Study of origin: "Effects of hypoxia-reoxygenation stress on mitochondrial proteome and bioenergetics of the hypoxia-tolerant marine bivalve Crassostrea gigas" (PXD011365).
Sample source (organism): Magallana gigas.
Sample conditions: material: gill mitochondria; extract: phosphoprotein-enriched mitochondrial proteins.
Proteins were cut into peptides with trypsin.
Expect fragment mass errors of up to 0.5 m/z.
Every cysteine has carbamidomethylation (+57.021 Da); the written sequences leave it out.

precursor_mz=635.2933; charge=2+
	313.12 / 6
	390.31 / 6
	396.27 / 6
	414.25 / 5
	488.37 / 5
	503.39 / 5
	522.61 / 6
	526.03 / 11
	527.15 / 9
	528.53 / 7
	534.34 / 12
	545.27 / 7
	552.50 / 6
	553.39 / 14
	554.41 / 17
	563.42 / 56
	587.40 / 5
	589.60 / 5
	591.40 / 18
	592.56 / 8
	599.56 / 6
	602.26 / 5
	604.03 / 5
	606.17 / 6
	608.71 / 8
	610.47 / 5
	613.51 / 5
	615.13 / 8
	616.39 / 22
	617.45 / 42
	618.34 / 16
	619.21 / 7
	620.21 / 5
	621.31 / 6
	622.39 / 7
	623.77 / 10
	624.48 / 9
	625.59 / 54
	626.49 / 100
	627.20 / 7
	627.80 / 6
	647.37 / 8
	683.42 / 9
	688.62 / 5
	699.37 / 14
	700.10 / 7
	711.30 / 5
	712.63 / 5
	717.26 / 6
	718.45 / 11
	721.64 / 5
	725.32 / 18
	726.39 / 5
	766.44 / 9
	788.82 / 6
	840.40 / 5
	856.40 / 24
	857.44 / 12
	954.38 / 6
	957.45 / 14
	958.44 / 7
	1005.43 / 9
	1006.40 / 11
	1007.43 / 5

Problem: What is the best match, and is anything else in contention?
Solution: SGPATMTANEYK, near certain, 99%

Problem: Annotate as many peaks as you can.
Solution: 313.12: b4, 396.27: b5-H2O, 414.25: b5, 545.27: b6, 553.39: y4, 554.41: y10-H2O(2+), 563.42: y10(2+), 624.48: y5, 626.49: parent-H2O(2+), 699.37: b8-H2O, 717.26: b8, 725.32: y6, 726.39: y6 13C, 856.40: y7, 857.44: y7 13C, 957.45: y8, 958.44: y8 13C

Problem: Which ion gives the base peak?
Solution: m/z 626.49 represents parent-H2O(2+), namely the whole peptide after loss of water.

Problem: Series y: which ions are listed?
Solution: y4, y5, y6, y7, y8 and y10.

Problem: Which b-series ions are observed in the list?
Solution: b4, b5, b6 and b8.

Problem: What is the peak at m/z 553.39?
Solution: m/z 553.39 represents y4, namely the last 4 residues (NEYK), charge 1+.